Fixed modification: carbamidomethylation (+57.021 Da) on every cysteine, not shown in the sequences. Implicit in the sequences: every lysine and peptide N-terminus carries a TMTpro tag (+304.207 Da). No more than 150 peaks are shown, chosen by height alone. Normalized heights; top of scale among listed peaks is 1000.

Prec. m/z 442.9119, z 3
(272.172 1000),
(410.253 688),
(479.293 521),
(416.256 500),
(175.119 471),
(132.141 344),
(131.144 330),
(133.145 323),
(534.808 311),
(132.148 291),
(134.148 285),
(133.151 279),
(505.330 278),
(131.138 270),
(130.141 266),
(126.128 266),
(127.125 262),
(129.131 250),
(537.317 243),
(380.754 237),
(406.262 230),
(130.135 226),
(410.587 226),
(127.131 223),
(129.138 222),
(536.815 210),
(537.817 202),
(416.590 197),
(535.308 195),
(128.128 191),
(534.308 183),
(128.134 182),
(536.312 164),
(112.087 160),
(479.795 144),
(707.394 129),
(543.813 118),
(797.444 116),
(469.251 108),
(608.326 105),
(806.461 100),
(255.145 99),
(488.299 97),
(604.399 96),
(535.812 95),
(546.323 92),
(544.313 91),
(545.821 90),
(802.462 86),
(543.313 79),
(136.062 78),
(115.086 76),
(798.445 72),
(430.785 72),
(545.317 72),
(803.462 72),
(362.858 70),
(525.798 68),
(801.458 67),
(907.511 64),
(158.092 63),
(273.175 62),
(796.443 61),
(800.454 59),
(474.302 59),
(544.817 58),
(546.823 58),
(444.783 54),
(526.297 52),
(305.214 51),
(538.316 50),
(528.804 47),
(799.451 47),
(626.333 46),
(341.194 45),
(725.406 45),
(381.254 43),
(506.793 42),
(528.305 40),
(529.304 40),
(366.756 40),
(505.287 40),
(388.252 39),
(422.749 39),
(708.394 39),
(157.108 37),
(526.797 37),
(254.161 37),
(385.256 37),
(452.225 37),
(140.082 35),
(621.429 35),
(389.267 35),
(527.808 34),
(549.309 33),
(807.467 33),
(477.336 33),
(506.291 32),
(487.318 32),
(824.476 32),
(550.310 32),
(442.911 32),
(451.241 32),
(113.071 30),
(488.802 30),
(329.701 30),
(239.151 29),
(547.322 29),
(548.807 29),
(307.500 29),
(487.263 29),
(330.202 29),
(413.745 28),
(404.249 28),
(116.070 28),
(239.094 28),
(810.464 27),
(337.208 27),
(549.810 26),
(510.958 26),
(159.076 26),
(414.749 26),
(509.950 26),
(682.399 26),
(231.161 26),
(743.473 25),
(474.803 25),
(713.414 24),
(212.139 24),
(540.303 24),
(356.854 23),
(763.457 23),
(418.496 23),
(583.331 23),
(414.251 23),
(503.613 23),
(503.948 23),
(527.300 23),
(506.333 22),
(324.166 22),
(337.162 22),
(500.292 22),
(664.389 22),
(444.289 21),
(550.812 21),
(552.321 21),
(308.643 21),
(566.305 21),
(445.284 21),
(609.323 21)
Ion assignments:
m/z 175.119: y1 +R
m/z 272.172: y2 +P
m/z 406.262: b1 +T
m/z 505.330: b2 +V
m/z 604.399: b3 +V
m/z 380.754: b4^2 +R
m/z 444.783: b5^2 +Q
m/z 157.108: y1-18
m/z 158.092: y1-17
m/z 254.161: y2-18
m/z 255.145: y2-17
m/z 341.194: y3-98
m/z 469.251: y4-98
m/z 487.318: b2-18
m/z 743.473: b4-17
m/z 479.293: b6-98^2
m/z 477.336: a2
m/z 410.253: precursor-98^3
m/z 442.911: precursor^3
m/z 112.087: R-17 immonium
m/z 305.214: cleaved tag
m/z 126.128: tag reporter
m/z 127.125: tag reporter
m/z 127.131: tag reporter
m/z 128.128: tag reporter
m/z 128.134: tag reporter
m/z 129.131: tag reporter
m/z 129.138: tag reporter
m/z 130.135: tag reporter
m/z 130.141: tag reporter
m/z 131.138: tag reporter
m/z 131.144: tag reporter
m/z 132.141: tag reporter
m/z 132.148: tag reporter
m/z 133.145: tag reporter
m/z 133.151: tag reporter
m/z 134.148: tag reporter
m/z 273.175: y2 13C
m/z 381.254: b4^2 13C
m/z 410.587: precursor-98^3 13C
m/z 445.284: b5^2 13C
m/z 479.795: b6-98^2 13C
m/z 506.333: b2 13C
Suggested sequence: TVVRQS[Phospho]PR 0.99
Elemental formula: C47[13C]7H97N16[15N]2O18P
Calculated mass: 1325.7141 Da
Explained intensity: 58%
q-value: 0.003
Species: Homo sapiens
Observed mass: 1325.714 Da
Stretches of unproven order: none

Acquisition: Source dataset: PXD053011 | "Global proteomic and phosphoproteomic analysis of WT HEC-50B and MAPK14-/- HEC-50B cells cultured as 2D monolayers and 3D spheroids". Taxonomy: Homo sapiens. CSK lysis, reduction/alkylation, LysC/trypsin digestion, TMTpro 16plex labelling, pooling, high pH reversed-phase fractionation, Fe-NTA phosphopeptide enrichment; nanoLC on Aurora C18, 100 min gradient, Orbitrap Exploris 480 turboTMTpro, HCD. Recorded for this sample: strain: HEC-50B; material: cells; time: 12 days culture; extract: phosphopeptides (Fe-NTA enrichment); mixed conditions: wild type and MAPK14 knockout, 2D monolayer and 3D spheroid; fraction: 2. Proteolysis was carried out with trypsin. Fragmentation was carried out by HCD, with Orbitrap Exploris 480 as the instrument.